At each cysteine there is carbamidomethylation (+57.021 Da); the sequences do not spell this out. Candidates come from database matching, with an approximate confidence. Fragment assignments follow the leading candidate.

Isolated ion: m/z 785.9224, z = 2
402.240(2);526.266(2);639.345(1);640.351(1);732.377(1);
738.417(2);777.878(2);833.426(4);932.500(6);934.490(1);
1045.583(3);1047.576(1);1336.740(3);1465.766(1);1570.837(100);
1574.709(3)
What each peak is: 402.24 = y3 +VQR, 732.38 = y6 +CAV, 833.43 = y7 +T, 932.50 = y8 +V, 1045.58 = y9 +I, 1336.74 = y11 +KY, 526.27 = b4, 639.35 = b5 +I, 738.42 = b6 +V, 1570.84 = precursor
Best match: AYKYIVTCAVVQR
Posterior probability: 99%
Elemental formula: C71H115N19O19S | Theoretical neutral mass: 1569.8337 Da | Precursor mass error: -2.2 ppm | Bonds covered: 6 of 12 | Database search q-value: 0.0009 | Protein: Dynein light chain Tctex-type 3 (Dynlt3, P56387) | Protein positions: 61-73 | Taxon: Mus musculus | Stretches of unproven order: A1-Y2, K3-Y4, C8-V10, V11-R13

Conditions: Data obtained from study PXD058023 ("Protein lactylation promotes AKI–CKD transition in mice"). The biological source of the sample is Mus musculus. Experimental condition: material: kidney. The enzyme used for digestion was trypsin. MS instrument: timsTOF Pro. Charge deconvolution was applied to those fragments whose charge was readable.